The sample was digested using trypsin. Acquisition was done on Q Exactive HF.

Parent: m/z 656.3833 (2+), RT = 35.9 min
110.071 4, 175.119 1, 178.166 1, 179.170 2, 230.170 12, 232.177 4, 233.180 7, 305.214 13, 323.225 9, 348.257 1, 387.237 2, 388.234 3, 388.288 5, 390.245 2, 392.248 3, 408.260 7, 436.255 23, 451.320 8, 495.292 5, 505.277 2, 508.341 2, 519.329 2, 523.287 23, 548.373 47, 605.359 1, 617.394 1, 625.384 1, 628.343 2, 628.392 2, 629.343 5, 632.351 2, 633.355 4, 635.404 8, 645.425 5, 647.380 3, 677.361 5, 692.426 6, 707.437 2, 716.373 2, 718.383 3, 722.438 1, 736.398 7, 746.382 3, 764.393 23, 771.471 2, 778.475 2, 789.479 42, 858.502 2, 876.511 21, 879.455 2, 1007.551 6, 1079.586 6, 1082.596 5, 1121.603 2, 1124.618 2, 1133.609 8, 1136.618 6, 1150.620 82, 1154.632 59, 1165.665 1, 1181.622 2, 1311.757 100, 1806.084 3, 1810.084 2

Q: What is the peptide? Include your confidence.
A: (tmtpro)-MSPGSPK(tmtpro) (very strong)

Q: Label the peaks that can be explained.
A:
1311.757 prec
548.373 y2
789.479 y5
523.287 b2
764.393 b5
436.255 b1
876.511 y6
305.214 tag ion
451.320 y1
635.404 y3
408.260 a1
736.398 a5
692.426 y4
677.361 b4
495.292 a2
746.382 b5-H2O
647.380 prec-H2O++
858.502 y6-H2O
771.471 y5-H2O
505.277 b2-H2O
617.394 y3-H2O